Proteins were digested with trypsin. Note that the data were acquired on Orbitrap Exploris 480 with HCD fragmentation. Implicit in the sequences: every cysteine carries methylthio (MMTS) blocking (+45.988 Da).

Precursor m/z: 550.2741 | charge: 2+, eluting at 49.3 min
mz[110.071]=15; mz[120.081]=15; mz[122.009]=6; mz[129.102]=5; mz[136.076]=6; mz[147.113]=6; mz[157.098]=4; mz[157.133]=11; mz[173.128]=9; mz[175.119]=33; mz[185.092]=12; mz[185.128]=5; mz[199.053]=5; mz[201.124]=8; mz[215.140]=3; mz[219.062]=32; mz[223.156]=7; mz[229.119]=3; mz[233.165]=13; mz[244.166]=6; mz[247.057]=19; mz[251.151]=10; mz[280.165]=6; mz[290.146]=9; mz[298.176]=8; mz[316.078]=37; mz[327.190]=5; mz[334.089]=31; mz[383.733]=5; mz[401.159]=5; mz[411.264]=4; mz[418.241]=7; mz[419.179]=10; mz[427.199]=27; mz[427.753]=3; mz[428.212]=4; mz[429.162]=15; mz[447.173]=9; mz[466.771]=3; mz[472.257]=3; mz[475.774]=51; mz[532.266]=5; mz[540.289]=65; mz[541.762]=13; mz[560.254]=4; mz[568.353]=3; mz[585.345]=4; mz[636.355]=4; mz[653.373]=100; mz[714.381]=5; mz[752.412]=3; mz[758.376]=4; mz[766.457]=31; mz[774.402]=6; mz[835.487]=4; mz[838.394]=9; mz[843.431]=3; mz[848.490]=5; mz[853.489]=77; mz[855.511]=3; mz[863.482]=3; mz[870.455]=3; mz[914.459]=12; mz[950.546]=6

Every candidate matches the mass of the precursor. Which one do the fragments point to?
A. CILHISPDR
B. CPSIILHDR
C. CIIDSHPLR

Answer: B, CPSIILHDR. Ion matches (b and y): 4 for A, 14 for B and 3 for C.

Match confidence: 99%
Annotated peaks: 110.071 (imm H); 122.009 (a1); 157.098 (int PS-CO); 173.128 (int SI-CO); 175.119 (y1); 185.092 (int PS); 201.124 (int SI); 219.062 (a2); 223.156 (int LH-CO); 247.057 (b2); 251.151 (int LH); 280.165 (int PSI-H2O); 290.146 (y2); 298.176 (int PSI); 316.078 (b3-H2O); 327.190 (y5 2+); 334.089 (b3); 383.733 (y6 2+); 418.241 (y7-H2O 2+); 419.179 (a4); 429.162 (b4-H2O); 447.173 (b4); 466.771 (y8-H2O 2+); 475.774 (y8 2+); 532.266 (a5); 540.289 (y4); 541.762 (parent-NH3 2+); 560.254 (b5); 653.373 (y5); 766.457 (y6); 853.489 (y7); 950.546 (y8)